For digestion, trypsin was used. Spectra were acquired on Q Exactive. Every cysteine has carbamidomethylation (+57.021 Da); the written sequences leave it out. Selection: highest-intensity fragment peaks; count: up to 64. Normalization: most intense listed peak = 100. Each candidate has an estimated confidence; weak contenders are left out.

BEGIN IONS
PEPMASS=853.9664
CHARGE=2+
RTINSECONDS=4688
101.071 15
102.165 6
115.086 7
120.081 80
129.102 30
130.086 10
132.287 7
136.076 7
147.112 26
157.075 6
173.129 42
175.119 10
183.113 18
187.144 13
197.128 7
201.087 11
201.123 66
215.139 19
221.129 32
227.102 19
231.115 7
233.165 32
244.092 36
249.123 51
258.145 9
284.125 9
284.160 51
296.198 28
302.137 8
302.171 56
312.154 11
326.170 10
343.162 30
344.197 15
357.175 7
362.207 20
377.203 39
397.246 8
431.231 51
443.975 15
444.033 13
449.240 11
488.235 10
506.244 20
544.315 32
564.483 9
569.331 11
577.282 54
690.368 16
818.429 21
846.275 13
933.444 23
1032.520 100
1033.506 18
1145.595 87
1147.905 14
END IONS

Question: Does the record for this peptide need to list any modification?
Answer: No, none to report.

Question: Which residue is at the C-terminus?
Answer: Lysine (K).

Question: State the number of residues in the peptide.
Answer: A total of 15 residues.

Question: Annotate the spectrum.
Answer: Imm-Q (101.071); Imm-F (120.081); y1-H2O (129.102); y1-NH3 (130.086); y1 (147.112); a2 (173.129); b2-H2O (183.113); int. LT-CO (187.144); int. LT-H2O (197.128); int. AE (201.087); b2 (201.123); int. LT (215.139); int. TF-CO (221.129); int. TF-H2O (231.115); int. DQ (244.092); int. TF (249.123); y2-H2O (258.145); int. AET-H2O (284.125); int. SLT-H2O (284.160); b3-H2O (296.198); int. AET (302.137); int. SLT (302.171); int. VDQ (343.162); int. LTF-H2O (344.197); int. DQI (357.175); int. LTF (362.207); y3 (377.203); b4-H2O (397.246); int. SLTF (449.240); y4-H2O (488.235); y4 (506.244); b5-H2O (544.315); y5 (577.282); y6 (690.368); y7 (818.429); y8 (933.444); y9 (1032.520); y10 (1145.595)

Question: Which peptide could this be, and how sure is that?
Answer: ISLTFIVDQIAETEK
Confidence: 99%
Alternatives: none found

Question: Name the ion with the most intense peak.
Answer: The ion at m/z 1032.520 is y9, corresponding to the last 9 residues (VDQIAETEK), charge 1+.

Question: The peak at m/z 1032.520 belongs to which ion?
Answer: m/z 1032.520 = y9; the last 9 residues (VDQIAETEK), charge 1+.

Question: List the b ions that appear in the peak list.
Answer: b2.